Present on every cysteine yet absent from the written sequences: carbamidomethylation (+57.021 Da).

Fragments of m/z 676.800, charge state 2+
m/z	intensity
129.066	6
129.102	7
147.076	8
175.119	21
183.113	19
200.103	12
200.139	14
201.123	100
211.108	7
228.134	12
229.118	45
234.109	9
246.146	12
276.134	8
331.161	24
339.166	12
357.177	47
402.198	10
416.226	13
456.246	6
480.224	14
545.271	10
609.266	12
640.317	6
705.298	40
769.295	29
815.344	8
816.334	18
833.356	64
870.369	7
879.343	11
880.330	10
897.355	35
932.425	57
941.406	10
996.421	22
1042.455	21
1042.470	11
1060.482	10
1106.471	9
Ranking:
1. DLQVQCESM(ox)AR (99%)
Mods: oxidation on M9; Monoisotopic mass: 1351.5860 Da; Explained intensity: 75%; Cleavages seen: 7 of 10; Neutral mass: 1351.585 Da; Residues the ladder does not order: D1-L2, S8-A10
Ions assigned:
ion	m/z
y1+	175.119
y4+	480.224
y5+	609.266
y6+	769.295
y7+	897.355
y8+	996.421
b2+	229.118
b3+	357.177
b4+	456.246
y4-CH4SO+	416.226
y5-CH4SO+	545.271
y6-CH4SO+	705.298
y7-CH4SO+	833.356
y7-H2O+	879.343
y7-NH3+	880.330
y8-CH4SO+	932.425
y9-CH4SO+	1060.482
y9-H2O+	1106.471
b2-H2O+	211.108
b3-H2O+	339.166
a2+	201.123
internal-QV-CO	200.139
internal-QV	228.134

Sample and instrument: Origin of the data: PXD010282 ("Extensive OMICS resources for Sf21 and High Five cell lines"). Species in the dataset: Spodoptera frugiperda and Trichoplusia ni. Conditions of this sample: strain: Sf21; material: cells; extract: tryptic peptides, high pH reversed-phase prefractionated; method: MaxQuant Andromeda peak list, HCD FTMS. Enzyme: trypsin. The peak lists were processed by MaxQuant, which moves fragments of known charge to their 1+ m/z.